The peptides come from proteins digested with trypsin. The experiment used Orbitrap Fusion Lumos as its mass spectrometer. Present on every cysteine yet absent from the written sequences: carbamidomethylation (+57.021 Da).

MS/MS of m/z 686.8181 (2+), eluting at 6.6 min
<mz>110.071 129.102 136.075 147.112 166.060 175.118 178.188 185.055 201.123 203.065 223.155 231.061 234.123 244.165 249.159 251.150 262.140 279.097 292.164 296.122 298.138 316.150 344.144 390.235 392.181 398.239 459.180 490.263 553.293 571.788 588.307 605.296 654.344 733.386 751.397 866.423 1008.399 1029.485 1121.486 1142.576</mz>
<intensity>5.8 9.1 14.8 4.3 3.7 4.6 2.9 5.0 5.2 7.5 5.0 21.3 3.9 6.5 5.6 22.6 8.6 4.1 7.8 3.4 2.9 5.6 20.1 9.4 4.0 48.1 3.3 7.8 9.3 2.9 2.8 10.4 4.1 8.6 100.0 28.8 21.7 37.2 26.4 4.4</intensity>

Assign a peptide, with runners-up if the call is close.
DDIYDPTYKDK
Est. probability: 0.99

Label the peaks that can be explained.
- 129.102: y1-H2O
- 136.075: Y immonium
- 147.112: y1
- 203.065: a2
- 231.061: b2
- 262.140: y2
- 279.097: internal YD
- 292.164: internal YK
- 316.150: a3
- 344.144: b3
- 390.235: y3
- 392.181: internal DIY
- 490.263: internal PTYK
- 553.293: y4
- 571.788: y9++
- 605.296: internal PTYKD
- 654.344: y5
- 733.386: y6-H2O
- 751.397: y6
- 866.423: y7
- 1029.485: y8
- 1142.576: y9

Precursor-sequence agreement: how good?
The theoretical m/z is 686.8170, which gives an error of +1.6 ppm.

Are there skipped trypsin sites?
1 altogether: after K9.